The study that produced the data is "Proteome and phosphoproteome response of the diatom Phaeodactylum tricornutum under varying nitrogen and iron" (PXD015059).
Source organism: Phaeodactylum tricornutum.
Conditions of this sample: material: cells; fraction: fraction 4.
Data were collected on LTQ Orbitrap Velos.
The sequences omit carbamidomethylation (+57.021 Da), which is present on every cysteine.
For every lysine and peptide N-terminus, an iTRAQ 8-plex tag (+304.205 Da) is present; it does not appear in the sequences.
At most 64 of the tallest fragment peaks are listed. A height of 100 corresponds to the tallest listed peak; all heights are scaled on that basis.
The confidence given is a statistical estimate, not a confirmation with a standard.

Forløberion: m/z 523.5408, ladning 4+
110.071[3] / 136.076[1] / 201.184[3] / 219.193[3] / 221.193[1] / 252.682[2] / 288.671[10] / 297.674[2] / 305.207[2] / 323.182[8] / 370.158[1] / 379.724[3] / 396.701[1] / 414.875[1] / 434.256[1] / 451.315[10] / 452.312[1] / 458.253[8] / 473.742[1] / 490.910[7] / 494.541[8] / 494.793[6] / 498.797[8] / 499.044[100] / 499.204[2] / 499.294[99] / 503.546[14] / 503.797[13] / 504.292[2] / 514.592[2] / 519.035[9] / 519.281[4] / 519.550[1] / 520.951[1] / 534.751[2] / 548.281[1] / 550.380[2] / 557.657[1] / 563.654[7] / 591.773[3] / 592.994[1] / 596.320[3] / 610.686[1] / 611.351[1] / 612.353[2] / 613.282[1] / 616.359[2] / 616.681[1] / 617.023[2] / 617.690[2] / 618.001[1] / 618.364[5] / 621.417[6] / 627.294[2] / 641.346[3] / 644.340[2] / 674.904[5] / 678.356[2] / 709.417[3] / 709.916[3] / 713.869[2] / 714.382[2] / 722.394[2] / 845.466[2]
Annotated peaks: b2 2+ (288.671), cleaved tag (305.207), b3-H3PO4 2+ (323.182), b4-H3PO4 2+ (379.724), b7 3+ (414.875), y1 (451.315), y1 M+1 (452.312), b9 3+ (490.910), precursor-H3PO4 4+ (499.044), precursor-H3PO4 4+ M+1 (499.294), b10 3+ (514.592), precursor-H2O 4+ (519.035), precursor-NH3 4+ (519.281), b6-H2O 2+ (534.751), y2 (550.380), y8 2+ (618.364), y3 (621.417), y9 2+ (674.904), b8 2+ (678.356), y10-H3PO4 2+ (709.417), y10-H3PO4 2+ M+1 (709.916), b10-H3PO4 2+ (722.394)
Possible identities:
  RDS(ph)ITERLDAVK: 99%
Elemental formula: C72[13C]14H152N25[15N]2O30P | Matched intensity: 69% | Cleavages seen: 8 of 11 | Order taken from the database: R1-D2, T5-R7